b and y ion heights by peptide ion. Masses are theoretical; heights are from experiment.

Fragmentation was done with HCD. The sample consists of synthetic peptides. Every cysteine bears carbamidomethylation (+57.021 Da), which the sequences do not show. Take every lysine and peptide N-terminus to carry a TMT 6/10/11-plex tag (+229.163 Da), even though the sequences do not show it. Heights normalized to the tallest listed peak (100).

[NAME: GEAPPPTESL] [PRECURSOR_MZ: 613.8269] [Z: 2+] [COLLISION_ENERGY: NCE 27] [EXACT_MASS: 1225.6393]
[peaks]
132.102 9 (y1)
219.134 36 (y2)
348.177 5 (y3)
416.234 7 (b2)
487.271 100 (b3)
546.277 5 (y5)
584.324 44 (b4)
643.330 10 (y6)
681.377 7 (b5)
740.383 20 (y7)
879.477 22 (b7)
1008.520 25 (b8)
1095.552 3 (b9)

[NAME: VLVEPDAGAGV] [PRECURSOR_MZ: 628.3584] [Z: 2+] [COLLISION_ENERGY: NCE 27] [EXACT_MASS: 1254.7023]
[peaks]
118.086 6 (y1)
175.108 28 (y2)
246.145 11 (y3)
303.166 9 (y4)
329.239 3 (b1)
374.203 6 (y5)
442.323 8 (b2)
541.391 24 (b3)
586.283 12 (y7)
670.434 100 (b4)
715.326 1 (y8)
882.513 31 (b6)
953.551 21 (b7)
1010.572 29 (b8)
1081.609 15 (b9)
1138.631 6 (b10)

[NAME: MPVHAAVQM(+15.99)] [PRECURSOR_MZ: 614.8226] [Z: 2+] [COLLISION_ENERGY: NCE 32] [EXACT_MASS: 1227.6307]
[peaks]
166.053 9 (y1)
294.112 14 (y2)
347.699 63 (b4^2)
361.211 13 (b1)
383.218 78 (b5^2)
393.180 3 (y3)
418.736 100 (b6^2)
458.263 4 (b2)
468.270 25 (b7^2)
532.300 12 (b8^2)
535.254 1 (y5)
557.332 42 (b3)
672.313 2 (y6)
694.391 24 (b4)
765.428 22 (b5)
836.465 32 (b6)
868.435 1 (y8)
935.533 17 (b7)
1063.592 2 (b8)

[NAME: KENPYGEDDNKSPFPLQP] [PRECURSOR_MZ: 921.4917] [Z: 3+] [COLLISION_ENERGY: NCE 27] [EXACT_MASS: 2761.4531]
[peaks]
116.071 9 (y1)
244.129 9 (y2)
358.739 6 (b2^2)
415.760 6 (b3^2)
454.266 27 (y4)
545.818 9 (b5^2)
574.329 3 (b6^2)
638.851 6 (b7^2)
696.364 15 (b8^2)
698.387 3 (y6)
753.877 12 (b9^2)
810.899 3 (b10^2)
989.528 15 (b11^2)
1033.044 30 (b12^2)
1155.104 100 (b14^2)
1260.173 42 (b16^2)
1324.202 18 (b17^2)

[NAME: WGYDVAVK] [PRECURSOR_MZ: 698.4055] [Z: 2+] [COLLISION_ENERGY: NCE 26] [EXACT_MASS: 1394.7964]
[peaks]
376.276 71 (y1)
416.250 48 (b1)
473.271 14 (b2)
475.344 21 (y2)
546.381 30 (y3)
636.334 17 (b3)
645.450 93 (y4)
751.361 100 (b4)
760.477 22 (y5)
850.430 18 (b5)
921.467 24 (b6)
923.540 11 (y6)
980.561 43 (y7)
1020.535 28 (b7)

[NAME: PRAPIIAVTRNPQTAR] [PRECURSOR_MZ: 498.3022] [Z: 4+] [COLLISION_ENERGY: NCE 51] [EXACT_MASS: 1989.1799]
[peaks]
175.119 100 (y1)
242.166 72 (b2^2)
246.156 15 (y2)
277.684 6 (b3^2)
286.661 3 (y5^2)
326.211 24 (b4^2)
347.204 18 (y3)
382.753 42 (b5^2)
435.617 5 (b10^3)
439.295 50 (b6^2)
472.257 6 (y8^2)
473.631 4 (b11^3)
474.813 53 (b7^2)
475.262 11 (y4)
483.324 10 (b2)
521.791 4 (y9^2)
524.347 5 (b8^2)
554.361 4 (b3)
557.310 13 (y10^2)
572.315 48 (y5)
574.871 3 (b9^2)
613.852 6 (y11^2)
686.358 17 (y6)
718.920 3 (y13^2)
754.439 3 (y14^2)
764.498 23 (b5)
877.582 9 (b6)
948.619 8 (b7)

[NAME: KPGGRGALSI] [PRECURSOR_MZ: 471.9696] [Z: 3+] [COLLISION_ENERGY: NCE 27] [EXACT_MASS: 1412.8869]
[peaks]
132.102 11 (y1)
219.134 21 (y2)
294.218 100 (b1^2)
414.240 11 (y9^2)
587.428 4 (b1)
598.387 7 (b8^2)
641.903 7 (b9^2)
827.473 36 (y9)

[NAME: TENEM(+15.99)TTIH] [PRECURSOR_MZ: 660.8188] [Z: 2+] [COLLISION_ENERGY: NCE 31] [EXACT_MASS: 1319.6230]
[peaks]
156.077 100 (y1)
269.161 19 (y2)
331.218 2 (b1)
370.208 5 (y3)
460.260 6 (b2)
574.303 8 (b3)
703.346 22 (b4)
850.381 11 (b5)
951.429 10 (b6)
1052.477 34 (b7)
1165.561 34 (b8)

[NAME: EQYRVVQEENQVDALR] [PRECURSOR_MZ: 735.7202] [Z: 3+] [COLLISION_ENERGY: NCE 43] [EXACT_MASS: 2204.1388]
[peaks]
175.119 100 (y1)
288.203 7 (y2)
359.240 81 (y3)
403.722 20 (b4^2)
453.256 9 (b5^2)
474.267 10 (y4)
487.271 39 (b2)
502.790 10 (b6^2)
566.819 8 (b7^2)
573.336 7 (y5)
631.341 10 (b8^2)
650.335 12 (b3)
695.862 15 (b9^2)
701.394 5 (y6)
752.883 15 (b10^2)
806.436 6 (b4)
815.437 13 (y7)
816.913 5 (b11^2)
905.504 5 (b5)
923.974 6 (y15^2)
944.480 8 (y8)
1073.522 5 (y9)
1201.581 5 (y10)
1300.649 3 (y11)